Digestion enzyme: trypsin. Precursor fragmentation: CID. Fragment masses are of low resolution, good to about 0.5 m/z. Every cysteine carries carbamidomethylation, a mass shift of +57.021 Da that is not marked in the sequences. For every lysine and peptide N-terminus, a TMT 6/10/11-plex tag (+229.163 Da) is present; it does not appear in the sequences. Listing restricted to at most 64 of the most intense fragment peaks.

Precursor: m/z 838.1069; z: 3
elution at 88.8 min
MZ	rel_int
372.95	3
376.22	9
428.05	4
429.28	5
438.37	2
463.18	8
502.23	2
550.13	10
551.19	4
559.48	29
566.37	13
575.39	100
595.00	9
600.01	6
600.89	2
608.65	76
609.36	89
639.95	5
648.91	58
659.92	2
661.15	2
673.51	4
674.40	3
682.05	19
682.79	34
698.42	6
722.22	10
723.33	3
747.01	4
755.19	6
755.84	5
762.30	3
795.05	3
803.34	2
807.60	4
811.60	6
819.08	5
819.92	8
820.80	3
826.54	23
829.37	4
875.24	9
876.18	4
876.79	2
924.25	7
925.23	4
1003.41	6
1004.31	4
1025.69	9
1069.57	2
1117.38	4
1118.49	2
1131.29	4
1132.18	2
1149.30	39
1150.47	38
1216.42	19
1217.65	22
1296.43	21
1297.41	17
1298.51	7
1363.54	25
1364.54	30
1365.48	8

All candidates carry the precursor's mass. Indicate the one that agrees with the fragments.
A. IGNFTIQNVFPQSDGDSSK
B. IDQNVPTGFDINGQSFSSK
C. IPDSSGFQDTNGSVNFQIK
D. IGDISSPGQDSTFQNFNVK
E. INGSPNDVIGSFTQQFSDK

A: IGNFTIQNVFPQSDGDSSK. The counts of b and y ions that match are 19 for A, 3 for B, 1 for C, 2 for D and 3 for E.

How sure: confident, 99%
Peaks accounted for: [(575.39, "y9²⁺"), (608.65, "b9²⁺"), (648.91, "y10²⁺"), (1149.30, "y9"), (682.79, "b10²⁺"), (1363.54, "b10"), (1296.43, "y10"), (1216.42, "b9"), (1297.41, "y10 isotope"), (722.22, "y5"), (550.13, "y3"), (1025.69, "b17²⁺"), (875.24, "b6"), (376.22, "y1"), (463.18, "y2"), (755.19, "y12²⁺"), (1003.41, "b7"), (1117.38, "b8"), (876.18, "b6 isotope"), (1004.31, "b7 isotope"), (551.19, "y3 isotope"), (829.37, "b13-H2O²⁺"), (762.30, "b5"), (723.33, "y5 isotope"), (661.15, "b4"), (1118.49, "b8 isotope")]